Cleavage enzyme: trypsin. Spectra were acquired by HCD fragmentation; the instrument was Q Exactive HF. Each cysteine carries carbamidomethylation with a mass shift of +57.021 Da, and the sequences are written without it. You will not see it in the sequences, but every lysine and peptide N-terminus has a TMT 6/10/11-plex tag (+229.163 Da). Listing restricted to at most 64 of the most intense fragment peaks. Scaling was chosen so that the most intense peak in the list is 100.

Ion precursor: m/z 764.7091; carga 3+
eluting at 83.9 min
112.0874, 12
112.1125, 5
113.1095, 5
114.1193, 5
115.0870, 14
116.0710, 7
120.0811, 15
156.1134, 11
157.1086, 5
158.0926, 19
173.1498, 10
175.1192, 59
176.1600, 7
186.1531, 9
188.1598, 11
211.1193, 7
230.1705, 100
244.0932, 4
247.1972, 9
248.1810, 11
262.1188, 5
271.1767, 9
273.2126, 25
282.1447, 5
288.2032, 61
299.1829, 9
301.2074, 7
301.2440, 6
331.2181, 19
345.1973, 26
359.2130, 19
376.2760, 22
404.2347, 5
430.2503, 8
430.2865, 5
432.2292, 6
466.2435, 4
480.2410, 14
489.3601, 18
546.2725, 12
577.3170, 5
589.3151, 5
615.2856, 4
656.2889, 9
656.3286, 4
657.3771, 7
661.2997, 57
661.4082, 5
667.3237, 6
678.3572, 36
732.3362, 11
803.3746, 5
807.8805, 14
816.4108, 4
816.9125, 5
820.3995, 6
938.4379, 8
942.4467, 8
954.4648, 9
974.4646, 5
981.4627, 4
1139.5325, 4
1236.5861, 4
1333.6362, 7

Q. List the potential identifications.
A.
#1 DSNDAARPPSATSDFNELR - 99%

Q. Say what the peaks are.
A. 175.1192 -> y1 | 288.2032 -> y2 | 678.3572 -> y5 | 981.4627 -> y8 | 1139.5325 -> y10 | 1236.5861 -> y11 | 1333.6362 -> y12 | 667.3237 -> y12++ | 816.4108 -> y15++ | 974.4646 -> y18++ | 345.1973 -> b1 | 432.2292 -> b2 | 546.2725 -> b3 | 661.2997 -> b4 | 732.3362 -> b5 | 803.3746 -> b6 | 480.2410 -> b7++ | 656.3286 -> b11++ | 807.8805 -> b14++ | 938.4379 -> b16++ | 157.1086 -> y1-H2O | 158.0926 -> y1-NH3 | 271.1767 -> y2-NH3 | 942.4467 -> b7-NH3 | 404.2347 -> a2 | 244.0932 -> internal-NE | 262.1188 -> internal-FN | 282.1447 -> internal-PPS | 299.1829 -> internal-AAR | 112.0874 -> imm. R-NH3 | 120.0811 -> imm. F | 230.1705 -> tag ion | 816.9125 -> y15++ isotope

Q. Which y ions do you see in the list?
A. y1, y2, y5, y8, y10, y11, y12, y15 and y18.

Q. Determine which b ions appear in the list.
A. b1, b2, b3, b4, b5, b6, b7, b11, b14 and b16.